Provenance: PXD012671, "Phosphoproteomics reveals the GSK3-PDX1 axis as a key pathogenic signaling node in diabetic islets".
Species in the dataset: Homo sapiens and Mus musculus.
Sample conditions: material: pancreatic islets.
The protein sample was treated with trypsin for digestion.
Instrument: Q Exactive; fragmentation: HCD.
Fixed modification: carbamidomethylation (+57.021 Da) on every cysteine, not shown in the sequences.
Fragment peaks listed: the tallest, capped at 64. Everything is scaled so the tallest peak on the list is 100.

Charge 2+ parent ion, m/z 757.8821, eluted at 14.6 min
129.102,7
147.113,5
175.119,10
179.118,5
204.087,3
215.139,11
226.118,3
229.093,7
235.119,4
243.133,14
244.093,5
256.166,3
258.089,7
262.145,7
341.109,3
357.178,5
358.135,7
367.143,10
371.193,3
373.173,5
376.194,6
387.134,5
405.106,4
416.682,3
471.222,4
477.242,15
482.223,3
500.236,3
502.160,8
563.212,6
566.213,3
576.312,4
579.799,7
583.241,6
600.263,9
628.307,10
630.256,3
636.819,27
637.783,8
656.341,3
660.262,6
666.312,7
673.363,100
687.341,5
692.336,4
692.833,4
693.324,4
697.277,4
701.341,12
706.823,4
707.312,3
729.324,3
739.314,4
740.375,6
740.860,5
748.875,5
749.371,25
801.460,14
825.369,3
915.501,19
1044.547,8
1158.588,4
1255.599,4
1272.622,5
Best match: LENNENKPVTNSR
Match probability: 0.99
Next best: n/a
PTMs: none | Formula: C61H103N21O24 | Calculated monoisotopic mass: 1513.7485 Da | Error: +0.8 ppm | Cleavages seen: 11 of 12 | Residues the ladder does not order: N11-S12
Peak annotations: 175.119 is y1; 376.194 is y3; 477.242 is y4; 576.312 is y5; 673.363 is y6; 801.460 is y7; 915.501 is y8; 1044.547 is y9; 1158.588 is y10; 579.799 is y10 2+; 1272.622 is y11; 636.819 is y11 2+; 701.341 is y12 2+; 243.133 is b2; 357.178 is b3; 471.222 is b4; 600.263 is b5; 656.341 is y6-NH3; 1255.599 is y11-NH3; 628.307 is y11-NH3 2+; 692.336 is y12-H2O 2+; 692.833 is y12-NH3 2+; 583.241 is b5-NH3; 697.277 is b6-NH3; 825.369 is b7-NH3; 215.139 is a2; 748.875 is parent-H2O 2+; 749.371 is parent-NH3 2+; 229.093 is int NN; 244.093 is int EN; 358.135 is int ENN